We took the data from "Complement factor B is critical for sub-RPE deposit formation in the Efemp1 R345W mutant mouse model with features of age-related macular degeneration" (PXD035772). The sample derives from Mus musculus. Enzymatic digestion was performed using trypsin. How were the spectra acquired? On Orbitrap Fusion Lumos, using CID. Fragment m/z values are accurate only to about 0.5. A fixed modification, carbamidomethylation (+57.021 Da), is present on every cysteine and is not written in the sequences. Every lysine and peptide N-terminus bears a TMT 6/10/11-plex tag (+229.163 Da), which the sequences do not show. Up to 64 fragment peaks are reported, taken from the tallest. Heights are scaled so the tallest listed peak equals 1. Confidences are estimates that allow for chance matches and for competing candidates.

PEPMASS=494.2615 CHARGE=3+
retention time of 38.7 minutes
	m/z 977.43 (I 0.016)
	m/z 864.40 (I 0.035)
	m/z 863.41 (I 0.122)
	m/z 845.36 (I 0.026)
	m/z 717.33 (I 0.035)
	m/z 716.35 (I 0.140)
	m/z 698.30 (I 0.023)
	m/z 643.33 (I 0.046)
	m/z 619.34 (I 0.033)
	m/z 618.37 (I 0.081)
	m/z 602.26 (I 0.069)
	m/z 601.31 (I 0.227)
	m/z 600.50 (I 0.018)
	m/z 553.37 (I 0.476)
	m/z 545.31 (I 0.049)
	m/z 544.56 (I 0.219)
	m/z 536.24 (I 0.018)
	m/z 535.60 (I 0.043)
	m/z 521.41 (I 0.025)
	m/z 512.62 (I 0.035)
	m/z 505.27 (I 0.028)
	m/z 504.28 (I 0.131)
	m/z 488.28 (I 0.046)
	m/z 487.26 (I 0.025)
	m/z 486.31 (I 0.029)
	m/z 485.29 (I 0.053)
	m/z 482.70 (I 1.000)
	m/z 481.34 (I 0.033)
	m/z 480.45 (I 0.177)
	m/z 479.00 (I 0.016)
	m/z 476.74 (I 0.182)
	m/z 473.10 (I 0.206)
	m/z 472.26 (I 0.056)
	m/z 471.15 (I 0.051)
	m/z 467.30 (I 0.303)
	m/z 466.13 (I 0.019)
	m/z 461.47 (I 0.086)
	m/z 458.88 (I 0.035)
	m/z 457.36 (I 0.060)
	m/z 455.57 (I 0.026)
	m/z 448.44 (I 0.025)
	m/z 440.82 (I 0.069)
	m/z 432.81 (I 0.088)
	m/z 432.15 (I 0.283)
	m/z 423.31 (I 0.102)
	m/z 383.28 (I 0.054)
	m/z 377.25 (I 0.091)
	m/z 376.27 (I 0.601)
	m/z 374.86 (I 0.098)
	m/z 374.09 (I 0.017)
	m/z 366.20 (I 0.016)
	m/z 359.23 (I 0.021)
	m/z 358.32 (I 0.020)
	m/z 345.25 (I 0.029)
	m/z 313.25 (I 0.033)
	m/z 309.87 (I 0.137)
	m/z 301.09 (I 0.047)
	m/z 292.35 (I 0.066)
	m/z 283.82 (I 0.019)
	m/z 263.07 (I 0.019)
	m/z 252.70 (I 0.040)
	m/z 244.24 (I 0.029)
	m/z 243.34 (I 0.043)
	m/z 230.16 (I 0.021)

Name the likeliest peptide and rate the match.
ELEDM[Oxidation]NQK
Confidence in the match: 99%

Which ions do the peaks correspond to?
- 252.70: y_2 2+
- 309.87: y_3 2+
- 376.27: y_1
- 377.25: y_1 M+1
- 383.28: y_4 2+
- 423.31: b_5-H2O 2+
- 432.15: b_5 2+
- 440.82: y_5 2+
- 472.26: b_2
- 480.45: b_6-H2O 2+
- 504.28: y_2
- 553.37: b_7 2+
- 601.31: b_3
- 602.26: b_3 M+1
- 618.37: y_3
- 619.34: y_3 M+1
- 698.30: b_4-H2O
- 716.35: b_4
- 717.33: b_4 M+1
- 845.36: b_5-H2O
- 863.41: b_5
- 864.40: b_5 M+1
- 977.43: b_6

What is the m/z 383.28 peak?
m/z 383.28, ion y_4 2+, the last 4 residues (MNQK), charge 2+.

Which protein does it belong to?
Troponin I, fast skeletal muscle (Tnni2, P13412), residues 92 to 99.

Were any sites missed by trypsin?
Missed cleavages: none.

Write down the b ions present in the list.
b2, b3, b4, b5, b6 and b7.